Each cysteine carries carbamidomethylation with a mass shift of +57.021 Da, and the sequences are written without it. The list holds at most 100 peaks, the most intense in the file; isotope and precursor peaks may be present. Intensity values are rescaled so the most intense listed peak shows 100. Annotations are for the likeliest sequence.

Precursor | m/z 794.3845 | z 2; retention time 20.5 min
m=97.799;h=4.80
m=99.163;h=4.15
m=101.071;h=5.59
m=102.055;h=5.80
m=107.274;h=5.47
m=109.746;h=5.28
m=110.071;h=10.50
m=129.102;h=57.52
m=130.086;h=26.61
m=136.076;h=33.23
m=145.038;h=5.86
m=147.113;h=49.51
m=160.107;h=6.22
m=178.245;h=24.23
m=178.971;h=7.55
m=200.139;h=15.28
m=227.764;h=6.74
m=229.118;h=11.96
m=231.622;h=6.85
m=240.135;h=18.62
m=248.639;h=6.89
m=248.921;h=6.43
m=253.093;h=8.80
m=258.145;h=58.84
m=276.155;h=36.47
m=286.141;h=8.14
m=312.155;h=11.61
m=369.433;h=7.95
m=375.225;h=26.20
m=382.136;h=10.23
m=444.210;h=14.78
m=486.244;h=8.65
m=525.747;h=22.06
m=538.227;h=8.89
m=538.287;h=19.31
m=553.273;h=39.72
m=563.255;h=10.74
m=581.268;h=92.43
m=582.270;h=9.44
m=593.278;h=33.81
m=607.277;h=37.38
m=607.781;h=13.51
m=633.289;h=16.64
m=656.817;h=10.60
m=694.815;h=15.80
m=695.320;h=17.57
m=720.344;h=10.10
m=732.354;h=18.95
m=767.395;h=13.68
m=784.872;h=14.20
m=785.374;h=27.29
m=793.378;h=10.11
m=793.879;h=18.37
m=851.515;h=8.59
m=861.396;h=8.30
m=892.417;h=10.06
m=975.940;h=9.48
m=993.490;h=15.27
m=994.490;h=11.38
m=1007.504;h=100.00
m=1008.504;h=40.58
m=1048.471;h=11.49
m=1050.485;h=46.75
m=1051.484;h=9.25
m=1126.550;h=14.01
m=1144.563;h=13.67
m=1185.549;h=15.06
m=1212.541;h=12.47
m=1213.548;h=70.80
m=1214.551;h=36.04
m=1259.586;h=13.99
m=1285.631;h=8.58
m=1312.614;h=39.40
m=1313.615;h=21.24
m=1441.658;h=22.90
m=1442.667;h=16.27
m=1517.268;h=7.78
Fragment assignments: 147.113: y(1) +K; 276.155: y(2) +E; 375.225: y(3) +V; 538.287: y(4) +Y; 767.395: y(7) +ASA; 1007.504: y(9) +PE[+14.0157]; 1144.563: y(10) +H; 1259.586: y(11) +D; 694.815: y(12)^2 +E; 200.139: b(2) +AK; 444.210: b(4) +ED; 581.268: b(5) +H; 892.417: b(8) +PE[+14.0157]A; 1050.485: b(10) +SA; 525.747: b(10)^2; 1213.548: b(11) +Y; 607.277: b(11)^2; 1312.614: b(12) +V; 656.817: b(12)^2; 1441.658: b(13) +E; 129.102: y(1)-H2O; 130.086: y(1)-NH3; 258.145: y(2)-H2O; 1126.550: y(10)-H2O; 312.155: b(3)-NH3; 563.255: b(5)-H2O; 553.273: a(5); 1185.549: a(11); 785.374: p-H2O^2; 229.118: int VE; 253.093: int DH; 382.136: int EDH; 633.289: int PE[+14.0157]ASAY; 102.055: immonium E; 110.071: immonium H; 136.076: immonium Y; 582.270: b(5) M+1; 607.781: b(11)^2 M+1; 695.320: y(12)^2 M+1; 1008.504: y(9) M+1; 1051.484: b(10) M+1; 1214.551: b(11) M+1; 1313.615: b(12) M+1; 1442.667: b(13) M+1
ID: AKEDHPE[+14.0157]ASAYVEK (prob. 90%)
PTMs: methylation on E7 | Chemical formula: C69H106N18O25 | Monoisotopic mass: 1586.7577 Da | Mass error: -2.0 ppm | Matched intensity: 77% | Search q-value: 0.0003 | Measured neutral mass: 1586.754 Da

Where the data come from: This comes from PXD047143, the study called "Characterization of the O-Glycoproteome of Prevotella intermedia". Taxon: Prevotella intermedia ATCC 25611 = DSM 20706. Cells lysed and fractionated; SDS-PAGE into 12 gel segments, in-gel trypsin digestion; Dionex UHPLC with Orbitrap Fusion Lumos, FAIMS, HCD/CID/ETD/EThcD. Sample conditions: strain: ATCC 25611. Enzyme used for proteolysis: trypsin. Analysis was carried out on Orbitrap Fusion Lumos.